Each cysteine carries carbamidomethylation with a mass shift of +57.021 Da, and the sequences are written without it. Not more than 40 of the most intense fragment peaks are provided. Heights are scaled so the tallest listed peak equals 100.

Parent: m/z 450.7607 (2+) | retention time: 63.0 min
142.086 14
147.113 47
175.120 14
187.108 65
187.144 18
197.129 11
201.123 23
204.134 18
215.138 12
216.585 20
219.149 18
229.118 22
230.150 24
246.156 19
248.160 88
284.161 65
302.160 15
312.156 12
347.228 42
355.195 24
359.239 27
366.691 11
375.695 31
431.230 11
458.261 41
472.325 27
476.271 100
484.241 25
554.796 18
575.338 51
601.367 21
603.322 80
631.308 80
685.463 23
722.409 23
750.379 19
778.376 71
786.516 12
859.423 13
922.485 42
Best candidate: EGLELLAR
How sure: 90%
PTMs: none | Elemental formula: C39H69N11O13 | Monoisotopic mass: 899.5076 Da | Explained intensity: 8% | Cleavages seen: 5 of 7
Peaks accounted for:
175.120 → y1
246.156 → y2
359.239 → y3
472.325 → y4
601.367 → y5

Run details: The sample was obtained from Bos taurus. Sample conditions: material: testes parenchyma. Protein digestion was performed with trypsin. Instrument: Q Exactive (fragmentation by HCD).